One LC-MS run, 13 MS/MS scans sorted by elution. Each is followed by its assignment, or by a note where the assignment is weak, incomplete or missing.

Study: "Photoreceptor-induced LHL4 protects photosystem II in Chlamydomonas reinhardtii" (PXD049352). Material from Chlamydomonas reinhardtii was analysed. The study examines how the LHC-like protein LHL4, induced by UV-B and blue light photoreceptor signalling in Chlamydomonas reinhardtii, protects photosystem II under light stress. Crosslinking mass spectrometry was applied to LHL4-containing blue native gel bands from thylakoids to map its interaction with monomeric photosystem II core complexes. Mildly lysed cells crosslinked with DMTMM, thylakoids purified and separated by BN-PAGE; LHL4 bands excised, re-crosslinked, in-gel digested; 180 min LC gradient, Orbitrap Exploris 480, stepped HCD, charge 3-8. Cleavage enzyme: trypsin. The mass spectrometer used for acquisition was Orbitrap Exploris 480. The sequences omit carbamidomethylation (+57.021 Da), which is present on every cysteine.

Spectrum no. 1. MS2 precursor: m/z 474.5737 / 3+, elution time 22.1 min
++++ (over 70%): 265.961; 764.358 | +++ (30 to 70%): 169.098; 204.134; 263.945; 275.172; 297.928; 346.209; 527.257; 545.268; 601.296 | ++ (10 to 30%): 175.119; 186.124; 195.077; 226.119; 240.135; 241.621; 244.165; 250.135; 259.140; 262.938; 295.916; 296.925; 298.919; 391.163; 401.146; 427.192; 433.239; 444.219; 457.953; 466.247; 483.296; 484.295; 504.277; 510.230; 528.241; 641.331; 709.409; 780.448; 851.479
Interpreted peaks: y2+ +GK 204.13, y3+ +A 275.17, y4+ +A 346.21, y5+ +S 433.24, y6+ +A 504.28, y7+ +N(-nh3) 601.30, y8+ +Y 764.36, b4+ 444.22, b5+ +T 545.27, y2-H2O+ 186.12, b4-NH3+ 427.19, b5-H2O+ 527.26, b5-NH3+ 528.24, b6-NH3+ 641.33
Peptide candidates:
* KSNNTIYN(-nh3)ASAAGK: 75%
* anything else: 25%
Observed mass: 1420.699 Da

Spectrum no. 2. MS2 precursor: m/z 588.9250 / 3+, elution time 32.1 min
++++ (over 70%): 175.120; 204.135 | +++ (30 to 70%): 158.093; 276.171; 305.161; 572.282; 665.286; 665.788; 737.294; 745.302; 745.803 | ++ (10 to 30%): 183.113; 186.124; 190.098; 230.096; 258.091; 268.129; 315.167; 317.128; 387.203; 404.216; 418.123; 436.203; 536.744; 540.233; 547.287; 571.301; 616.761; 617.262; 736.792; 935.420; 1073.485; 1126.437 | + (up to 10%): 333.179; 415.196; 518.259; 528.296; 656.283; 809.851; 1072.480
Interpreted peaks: y2+ +GK 204.14, y3+ +E 333.18, y4+ +A 404.22, y5+ +N 518.26, y9+ 935.42, y10+ +H 1072.48, y10++ 536.74, y11++ +C 616.76, y12++ +P 665.29, y13++ +C 745.30, b2+ +FK 276.17, b3+ +C 436.20, y2-H2O+ 186.12, y3-H2O+ 315.17, y12-H2O++ 656.28, y13-NH3++ 736.79, int. CPC 418.12, y11++ isotope 617.26, y12++ isotope 665.79, y13-NH3++ isotope 737.29, y13++ isotope 745.80
Peptide candidates:
* FKCPCHGS(-h2o)QYNAEGK: 85%
* anything else: 15%
Error: +1.3 ppm
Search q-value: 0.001
Taxon: Chlamydomonas reinhardtii
Observed mass: 1763.753 Da

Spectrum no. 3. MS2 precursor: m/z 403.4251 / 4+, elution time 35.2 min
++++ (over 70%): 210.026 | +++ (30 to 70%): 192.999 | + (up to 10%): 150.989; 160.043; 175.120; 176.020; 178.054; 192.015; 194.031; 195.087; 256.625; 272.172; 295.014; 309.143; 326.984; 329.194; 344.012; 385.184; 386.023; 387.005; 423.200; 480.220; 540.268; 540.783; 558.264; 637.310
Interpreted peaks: y1+ +R 175.12, y2+ +P 272.17, y4+ +HM 540.27, b2+ +HG 195.09, b4+ +IN(deam) 423.20, b5+ +G 480.22, b6++ +H 309.14
Peptide candidates:
* HGIN(deam)GHMYCHMPR: 85%
* anything else: 15%
Error: +0.8 ppm
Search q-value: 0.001
Taxon: Chlamydomonas reinhardtii
Observed mass: 1609.671 Da

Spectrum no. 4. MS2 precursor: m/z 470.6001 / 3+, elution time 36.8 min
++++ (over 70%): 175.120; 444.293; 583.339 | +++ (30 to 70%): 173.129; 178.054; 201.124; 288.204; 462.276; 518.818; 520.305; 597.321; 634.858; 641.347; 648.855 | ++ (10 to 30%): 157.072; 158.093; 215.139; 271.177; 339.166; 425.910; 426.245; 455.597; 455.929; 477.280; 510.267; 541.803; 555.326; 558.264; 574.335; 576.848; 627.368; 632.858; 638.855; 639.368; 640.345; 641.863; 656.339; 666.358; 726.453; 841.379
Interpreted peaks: y1+ +R 175.12, y2+ +L 288.20, y4+ +GV 444.29, y5+ +E(-h2o) 555.33, y8++ +IRE 477.28, y9++ +E 541.80, y11++ +AQ 641.35, y1-NH3+ 158.09, y2-NH3+ 271.18, y6-H2O+ 666.36, y10-NH3++ 597.32, int. IREE(-h2o) 510.27
Peptide candidates:
* KAQEIREE(-h2o)GVLR: 75%
* KAQEIRE(-h2o)EGVLR: 15%
The doubt is over which residue is modified.
Taxon: Chlamydomonas reinhardtii
Observed mass: 1408.778 Da

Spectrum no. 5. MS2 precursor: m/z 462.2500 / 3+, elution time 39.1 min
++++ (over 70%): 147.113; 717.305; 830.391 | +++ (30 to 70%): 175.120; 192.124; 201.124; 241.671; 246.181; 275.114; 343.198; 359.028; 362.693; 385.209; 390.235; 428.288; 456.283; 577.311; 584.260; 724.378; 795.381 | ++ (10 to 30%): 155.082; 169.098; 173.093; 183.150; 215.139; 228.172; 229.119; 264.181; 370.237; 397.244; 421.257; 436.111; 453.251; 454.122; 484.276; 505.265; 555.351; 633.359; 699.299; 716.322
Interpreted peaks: y1+ +K 147.11, y2+ +V 246.18, y4+ +GS 390.24, y5+ +D 505.27, y7+ +N(-nh3)D 717.31, y8+ +L 830.39, b2+ +VK 228.17, b3+ +D 343.20, b4+ +I 456.28, b5+ +V 555.35, y7-H2O+ 699.30, a4+ 428.29
Peptide candidates:
* VKDIVLN(-nh3)DDGSVK: 70%
* anything else: 30%
Observed mass: 1383.728 Da

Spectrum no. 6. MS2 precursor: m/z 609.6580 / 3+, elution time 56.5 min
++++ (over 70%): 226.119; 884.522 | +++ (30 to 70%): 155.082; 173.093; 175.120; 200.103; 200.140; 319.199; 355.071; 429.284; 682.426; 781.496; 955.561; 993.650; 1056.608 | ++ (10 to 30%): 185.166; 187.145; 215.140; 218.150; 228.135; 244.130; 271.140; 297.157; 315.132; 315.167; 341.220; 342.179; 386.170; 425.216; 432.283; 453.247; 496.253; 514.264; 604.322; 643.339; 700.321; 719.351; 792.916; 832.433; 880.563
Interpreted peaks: y2+ +AK 218.15, y3+ +T 319.20, y4+ +L 432.28, y8+ 884.52, y9+ +A 955.56, y10+ +T 1056.61, b2+ +AT 173.09, b3+ +A 244.13, b4+ +A 315.17, b7+ +AGA 514.26, y2-H2O+ 200.14, b2-H2O+ 155.08, b3-H2O+ 226.12, b4-H2O+ 297.16, b6-H2O+ 425.22, b7-H2O+ 496.25, int. LT-CO 187.15, int. AAG 200.10, int. LT 215.14, int. AAAG 271.14, int. GAAD 315.13, int. KVNE(-h2o) 453.25
Peptide candidates:
* ATAAAGAADATAKVNE(-h2o)LTAK: 55%
* anything else: 45%
Observed mass: 1825.952 Da

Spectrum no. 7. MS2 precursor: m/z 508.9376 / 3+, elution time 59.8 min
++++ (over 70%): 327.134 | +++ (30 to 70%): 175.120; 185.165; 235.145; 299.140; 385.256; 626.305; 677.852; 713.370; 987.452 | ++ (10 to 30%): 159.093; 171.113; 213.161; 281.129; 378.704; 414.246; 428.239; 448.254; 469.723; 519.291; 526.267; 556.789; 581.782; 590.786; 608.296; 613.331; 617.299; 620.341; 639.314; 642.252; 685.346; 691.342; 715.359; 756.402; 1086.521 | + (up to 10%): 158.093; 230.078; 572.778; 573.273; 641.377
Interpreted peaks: no ion series assigned
Peptide candidates: unknown
Observed mass: 1523.791 Da

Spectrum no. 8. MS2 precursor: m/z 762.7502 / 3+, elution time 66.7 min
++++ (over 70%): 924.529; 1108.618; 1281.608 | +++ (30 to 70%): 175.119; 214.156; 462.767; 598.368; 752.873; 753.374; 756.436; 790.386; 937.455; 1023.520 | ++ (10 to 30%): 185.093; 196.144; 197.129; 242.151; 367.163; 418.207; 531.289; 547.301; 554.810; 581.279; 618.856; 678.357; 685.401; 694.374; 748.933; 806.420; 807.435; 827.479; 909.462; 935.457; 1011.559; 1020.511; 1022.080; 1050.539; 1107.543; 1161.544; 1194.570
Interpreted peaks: y1+ +R 175.12, y5+ 598.37, y6+ +S 685.40, y7+ +A 756.44, y8+ +A 827.48, y9+ +P 924.53, y9++ 462.77, y10+ +S 1011.56, y11+ +P 1108.62, y11++ 554.81, y12++ +K 618.86, y14++ +FL 748.93, y19++ 1022.08, b7+ 790.39, b8+ +F 937.46, b9+ +L 1050.54, a8+ 909.46, int. PS 185.09
Peptide candidates:
* DQD(-h2o)AHIKFLKPSPAASPIVNR: 65%
* D(-h2o)QDAHIKFLKPSPAASPIVNR: 5%
* anything else: 30%
The doubt is over which residue is modified.
Observed mass: 2285.229 Da

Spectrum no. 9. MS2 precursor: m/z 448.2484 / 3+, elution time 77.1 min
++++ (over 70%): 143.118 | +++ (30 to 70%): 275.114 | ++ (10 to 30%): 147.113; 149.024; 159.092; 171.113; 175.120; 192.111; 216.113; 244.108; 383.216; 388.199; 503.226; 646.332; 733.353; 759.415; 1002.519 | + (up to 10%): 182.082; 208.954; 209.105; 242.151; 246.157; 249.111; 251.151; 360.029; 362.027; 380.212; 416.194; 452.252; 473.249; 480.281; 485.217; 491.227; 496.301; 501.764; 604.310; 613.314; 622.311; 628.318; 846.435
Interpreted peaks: y1+ +K 147.11, y4+ +ASF 452.25, y6+ +GH 646.33, y7+ +L 759.42, y7++ 380.21, y8++ +W 473.25, y9+ +G 1002.52, y9++ 501.76, b2+ +GI 171.11, b3+ +A 242.15, y6-H2O+ 628.32, a2+ 143.12, int. HA 209.11, int. GW-CO 216.11, int. GW 244.11, immonium W 159.09
Peptide candidates:
* GIAVGWLGHASFK: 99%
Error: +3.0 ppm
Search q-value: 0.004
Taxon: Chlamydomonas reinhardtii
Observed mass: 1341.723 Da

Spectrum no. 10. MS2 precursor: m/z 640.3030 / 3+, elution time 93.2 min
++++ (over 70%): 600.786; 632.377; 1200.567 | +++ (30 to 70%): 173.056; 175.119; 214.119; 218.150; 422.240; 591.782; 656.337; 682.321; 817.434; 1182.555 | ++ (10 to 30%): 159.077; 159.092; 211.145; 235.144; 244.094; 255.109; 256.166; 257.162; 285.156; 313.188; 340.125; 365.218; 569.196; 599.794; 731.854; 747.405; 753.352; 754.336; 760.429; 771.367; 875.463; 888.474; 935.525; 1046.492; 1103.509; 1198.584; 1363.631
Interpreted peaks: y2+ +AK 218.15, y3+ +F 365.22, y4+ +G 422.24, y6+ +PL 632.38, y7+ +D(al) 771.37, y10+ +GAF 1046.49, y11+ +G 1103.51, y12+ +P 1200.57, y12++ 600.79, y13+ +Y 1363.63, y13++ 682.32, y14++ +V 731.85, b2+ +GD 173.06, b3+ +A 244.09, y7-H2O+ 753.35, y7-NH3+ 754.34, y12-H2O+ 1182.56, y12-H2O++ 591.78, b5-H2O+ 340.13, int. PL 211.15, int. GGV 214.12, int. GVV 256.17, int. AGGV 285.16, int. GGVV 313.19, int. PGGAFD(al) 569.20
Peptide candidates:
* GDAGGVVYPGGAFDPLGFAK + an aluminium ion in place of three protons (+23.958 Da) (site open): 90%
Observed mass: 1917.887 Da

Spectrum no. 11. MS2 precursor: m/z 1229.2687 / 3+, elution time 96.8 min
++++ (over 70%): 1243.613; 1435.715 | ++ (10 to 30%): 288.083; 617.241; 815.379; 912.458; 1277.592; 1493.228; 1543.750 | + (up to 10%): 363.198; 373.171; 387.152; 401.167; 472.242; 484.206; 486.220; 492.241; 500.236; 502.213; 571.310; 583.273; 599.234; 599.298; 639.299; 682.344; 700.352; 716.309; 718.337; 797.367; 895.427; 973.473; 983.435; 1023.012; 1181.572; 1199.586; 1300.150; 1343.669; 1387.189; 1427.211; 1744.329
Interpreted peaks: y3+ +STR 363.20, y4+ +E 492.24, y6+ +PE 718.34, y11+ 1277.59, y11++ 639.30, y16++ 895.43, y18++ +GV 973.47, y19++ +V 1023.01, y23++ 1243.61, y24++ +I 1300.15, y25++ +S 1343.67, y26++ +S 1387.19, y27++ +P 1435.72, y28++ +D 1493.23, y29++ +T 1543.75, b5+ 486.22, b6+ +L 599.30, b7+ +T 700.35, b8+ +D 815.38, b12+ 1199.59, y27-NH3++ 1427.21, b7-H2O+ 682.34, b8-H2O+ 797.37, b12-H2O+ 1181.57, a6+ 571.31, int. N(deam)GD 288.08, int. VN(deam)GD 387.15, int. N(deam)GDL 401.17
Peptide candidates:
* VVN(deam)GDLTDPSSIPACLVGVNAVIDCATARPEESTR via the M+1 peak: 90%
Taxon: Chlamydomonas reinhardtii
Observed mass: 3684.784 Da (M+1 peak)

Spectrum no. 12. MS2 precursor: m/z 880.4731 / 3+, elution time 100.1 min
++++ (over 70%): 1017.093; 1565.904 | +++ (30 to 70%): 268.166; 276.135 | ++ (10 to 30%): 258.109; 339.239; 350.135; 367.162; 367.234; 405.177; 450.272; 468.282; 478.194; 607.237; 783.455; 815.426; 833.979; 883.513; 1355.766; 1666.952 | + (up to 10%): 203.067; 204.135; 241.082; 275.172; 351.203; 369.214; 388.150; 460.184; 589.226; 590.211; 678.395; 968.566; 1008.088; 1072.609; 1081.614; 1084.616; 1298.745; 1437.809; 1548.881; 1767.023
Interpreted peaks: y2+ +GK 204.14, y3+ +A 275.17, y8+ 815.43, y10+ +LR 1084.62, y12+ +TL 1298.75, y13+ +G 1355.77, y15+ +PL 1565.90, y15++ 783.46, y16+ +T 1666.95, y16++ 833.98, y17++ +V 883.51, y19++ +GL 968.57, y20++ +P 1017.09, y21++ +E 1081.61, b2+ +SD 203.07, b3+ +F 350.14, b4+ +Q 478.19, b5+ +E 607.24, y15-NH3+ 1548.88, y20-H2O++ 1008.09, y21-H2O++ 1072.61, b4-H2O+ 460.18, b5-H2O+ 589.23, b5-NH3+ 590.21, int. QE 258.11, int. PGL 268.17, int. FQ 276.14, int. PGLV 367.23, int. TPLG 369.21, int. FQE 405.18, int. PGLVT 468.28
Peptide candidates:
* SDFQEPGLVTPLGTLLRPLNSEAGK: 99%
Error: +0.3 ppm
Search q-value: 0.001
Taxon: Chlamydomonas reinhardtii
Observed mass: 2638.397 Da

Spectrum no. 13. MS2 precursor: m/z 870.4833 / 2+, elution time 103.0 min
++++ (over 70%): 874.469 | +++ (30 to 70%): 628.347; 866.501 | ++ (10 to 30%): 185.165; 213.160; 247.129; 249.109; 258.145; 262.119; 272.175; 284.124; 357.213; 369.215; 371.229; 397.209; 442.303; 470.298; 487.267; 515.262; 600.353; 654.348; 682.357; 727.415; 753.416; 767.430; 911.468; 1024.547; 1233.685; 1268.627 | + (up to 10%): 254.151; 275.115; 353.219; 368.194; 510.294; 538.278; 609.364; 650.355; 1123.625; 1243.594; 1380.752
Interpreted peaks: y2+ +VE 247.13, y9+ 874.47, b2+ +IV 213.16, b4+ +TG 371.23, b5+ +V 470.30, b8+ +PDA 753.42, b9+ +I 866.50, b14+ 1233.69, b15+ +F 1380.75, b4-H2O+ 353.22, a2+ 185.17, a5+ 442.30, int. GVP 254.15, int. VTG 258.15, int. GGF 262.12, int. PDA 284.12, int. VTGV 357.21, int. PGVGG 368.19, int. PDAI 397.21, int. PGVGGF 515.26
Peptide candidates:
* IVTGVPDAIPGVGGFIVE: 90%
Error: +0.9 ppm
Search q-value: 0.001
Taxon: Chlamydomonas reinhardtii
Observed mass: 1738.952 Da